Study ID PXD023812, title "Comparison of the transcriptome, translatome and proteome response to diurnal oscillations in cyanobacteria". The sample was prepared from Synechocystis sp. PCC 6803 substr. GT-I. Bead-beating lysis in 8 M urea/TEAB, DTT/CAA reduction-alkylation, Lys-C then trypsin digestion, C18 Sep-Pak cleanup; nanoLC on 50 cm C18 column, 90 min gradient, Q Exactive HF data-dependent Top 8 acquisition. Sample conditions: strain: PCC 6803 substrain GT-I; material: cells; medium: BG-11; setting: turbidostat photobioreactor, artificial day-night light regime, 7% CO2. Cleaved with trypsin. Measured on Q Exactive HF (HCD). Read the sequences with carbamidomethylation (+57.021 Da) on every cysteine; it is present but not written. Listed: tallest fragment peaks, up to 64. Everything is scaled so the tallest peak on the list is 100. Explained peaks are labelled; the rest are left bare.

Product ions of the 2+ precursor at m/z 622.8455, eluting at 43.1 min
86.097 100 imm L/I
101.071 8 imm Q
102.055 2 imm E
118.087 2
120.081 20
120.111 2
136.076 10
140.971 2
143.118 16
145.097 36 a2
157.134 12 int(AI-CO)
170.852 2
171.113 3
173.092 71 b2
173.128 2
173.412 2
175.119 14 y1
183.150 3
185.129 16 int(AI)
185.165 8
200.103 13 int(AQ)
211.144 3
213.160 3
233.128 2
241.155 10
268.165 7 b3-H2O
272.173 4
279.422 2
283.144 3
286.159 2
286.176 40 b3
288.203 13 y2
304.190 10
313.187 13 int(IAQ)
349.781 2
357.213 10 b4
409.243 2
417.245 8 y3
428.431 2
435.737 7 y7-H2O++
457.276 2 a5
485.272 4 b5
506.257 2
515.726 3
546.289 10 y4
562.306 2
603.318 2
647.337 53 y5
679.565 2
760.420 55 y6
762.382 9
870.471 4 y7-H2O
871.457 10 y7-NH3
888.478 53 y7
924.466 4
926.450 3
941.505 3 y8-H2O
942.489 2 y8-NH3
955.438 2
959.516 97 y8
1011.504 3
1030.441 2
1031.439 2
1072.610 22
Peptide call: TAIAQLTEEIR
Probability: 99%
Competing matches: none found
Matched intensity: 79%; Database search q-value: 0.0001; From protein: Phosphoenolpyruvate carboxylase (ppc, P74299); Residues: 246-256; Species: Synechocystis sp.; Residues whose order the peaks leave open: T1-A2